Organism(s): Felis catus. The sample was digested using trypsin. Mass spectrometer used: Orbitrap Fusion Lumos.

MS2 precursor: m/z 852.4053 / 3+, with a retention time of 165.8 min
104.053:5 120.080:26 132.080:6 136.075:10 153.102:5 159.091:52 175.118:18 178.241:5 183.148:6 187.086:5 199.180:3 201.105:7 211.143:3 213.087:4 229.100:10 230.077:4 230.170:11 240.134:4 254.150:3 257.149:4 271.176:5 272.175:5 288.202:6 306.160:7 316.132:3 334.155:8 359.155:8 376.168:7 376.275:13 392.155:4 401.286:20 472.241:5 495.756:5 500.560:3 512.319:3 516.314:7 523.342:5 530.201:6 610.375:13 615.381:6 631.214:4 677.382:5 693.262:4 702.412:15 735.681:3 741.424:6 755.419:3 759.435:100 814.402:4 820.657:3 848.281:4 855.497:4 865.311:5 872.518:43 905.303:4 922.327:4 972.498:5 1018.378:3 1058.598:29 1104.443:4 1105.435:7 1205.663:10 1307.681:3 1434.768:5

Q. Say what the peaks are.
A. 175.118: y1, 288.202: y2, 401.286: y3, 516.314: y4, 615.381: y5, 702.412: y6, 759.435: y7, 872.518: y8, 1058.598: y9, 1205.663: y10, 530.201: b4, 693.262: b5, 865.311: b7, 922.327: b8, 271.176: y2-NH3, 741.424: y7-H2O, 855.497: y8-NH3, 848.281: b7-NH3, 905.303: b8-NH3, 1104.443: b10-H2O, 201.105: internal PM-CO, 229.100: internal PM, 230.077: internal DN, 306.160: internal FW-CO, 316.132: internal SPM, 334.155: internal FW, 359.155: internal GSVD, 376.168: internal PMF, 392.155: internal NNY, 104.053: Imm-M, 120.080: Imm-F, 136.075: Imm-Y, 159.091: Imm-W

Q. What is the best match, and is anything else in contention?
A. WDNNYGDGISPMFWIGSVDILR, probability 0.99

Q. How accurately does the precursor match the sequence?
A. Referenced to the computed m/z of 852.4056, the error is -0.4 ppm.

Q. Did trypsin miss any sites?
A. There are none.

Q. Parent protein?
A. Protein-glutamine gamma-glutamyltransferase 2 (TGM2, A0ABI7XYT1), residues 330 to 351.